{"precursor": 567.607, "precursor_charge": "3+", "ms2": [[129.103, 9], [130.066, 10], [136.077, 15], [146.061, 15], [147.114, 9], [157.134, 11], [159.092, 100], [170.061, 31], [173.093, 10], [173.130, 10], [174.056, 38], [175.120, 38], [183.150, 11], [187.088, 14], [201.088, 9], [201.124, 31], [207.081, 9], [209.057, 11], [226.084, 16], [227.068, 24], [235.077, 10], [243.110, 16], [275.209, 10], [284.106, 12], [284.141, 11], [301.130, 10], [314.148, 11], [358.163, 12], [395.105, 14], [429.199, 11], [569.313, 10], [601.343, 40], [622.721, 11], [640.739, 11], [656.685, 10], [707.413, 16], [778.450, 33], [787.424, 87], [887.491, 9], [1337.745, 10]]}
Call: M(+15.99)SC(+57.02)YGSLVWNQAIR
Confidence: 90%
Mods: oxidation on M1 and carbamidomethylation on C3
Formula: C73H113N21O22S2
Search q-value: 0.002
Protein match: Chitinase (MGAL_10B011219, A0A8B6E560)
Location: 721-734
Observed mass: 1699.799 Da
Order not fixed by the main ion series: M1-S2, Y4-V8, N10-I13
Matched peaks:
y1 175.120
y5 601.343
y6 787.424
b2 235.077
b3 395.105
a2 207.081
internal-SL-CO 173.130
internal-SL 201.124
internal-NQ 243.110
internal-WN 301.130
internal-NQA 314.148
imm(Y) 136.077
imm(W) 159.092

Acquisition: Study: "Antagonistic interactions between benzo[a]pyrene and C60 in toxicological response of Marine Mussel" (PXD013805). Species sampled: Mytilus galloprovincialis. Recorded for this sample: material: digestive gland. Proteolytic enzyme: trypsin. Instrument used: LTQ Orbitrap Velos.